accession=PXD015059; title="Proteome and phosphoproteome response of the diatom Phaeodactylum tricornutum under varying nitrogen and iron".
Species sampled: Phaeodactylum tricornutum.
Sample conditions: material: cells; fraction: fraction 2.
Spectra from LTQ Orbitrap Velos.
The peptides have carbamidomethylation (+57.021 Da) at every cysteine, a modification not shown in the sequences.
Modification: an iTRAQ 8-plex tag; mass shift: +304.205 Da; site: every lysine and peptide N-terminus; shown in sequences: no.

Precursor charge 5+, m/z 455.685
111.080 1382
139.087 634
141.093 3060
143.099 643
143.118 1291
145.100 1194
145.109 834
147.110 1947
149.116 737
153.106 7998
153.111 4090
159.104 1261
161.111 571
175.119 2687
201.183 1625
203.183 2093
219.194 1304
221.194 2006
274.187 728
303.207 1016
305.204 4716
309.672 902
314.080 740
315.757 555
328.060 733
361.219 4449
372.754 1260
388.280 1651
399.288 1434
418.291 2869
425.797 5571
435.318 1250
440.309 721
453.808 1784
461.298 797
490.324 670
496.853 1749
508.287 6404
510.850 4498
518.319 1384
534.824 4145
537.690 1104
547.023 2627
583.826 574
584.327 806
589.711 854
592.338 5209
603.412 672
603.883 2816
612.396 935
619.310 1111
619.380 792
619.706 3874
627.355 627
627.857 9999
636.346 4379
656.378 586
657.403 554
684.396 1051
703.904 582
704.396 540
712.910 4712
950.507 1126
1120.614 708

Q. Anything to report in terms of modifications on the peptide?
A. No modifications to list.

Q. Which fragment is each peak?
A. 175.12 y1 | 274.19 y2 | 361.22 y3 | 508.29 y4 | 636.35 y5 | 534.82 y6^2 | 592.34 y7^2 | 627.86 y8^2 | 684.40 y9^2 | 712.91 y10^2 | 619.71 y11^3 | 418.29 b1 | 425.80 b2^2 | 510.85 b4^2 | 603.88 b6^2 | 547.02 b7^3 | 589.71 b8^3 | 619.31 y5-NH3 | 309.67 y5-H2O^2 | 583.83 y7-NH3^2 | 703.90 y10-H2O^2 | 704.40 y10-NH3^2 | 490.32 int. KG | 603.41 int. KGL | 584.33 y7-NH3^2 13C

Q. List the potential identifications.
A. LKGLADKQFSVR (0.99)

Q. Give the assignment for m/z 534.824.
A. The peak at m/z 534.824 is assigned to y6^2, which represents the last 6 residues (KQFSVR), charge 2+.

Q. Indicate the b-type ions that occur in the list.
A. b1, b2, b4, b6, b7 and b8.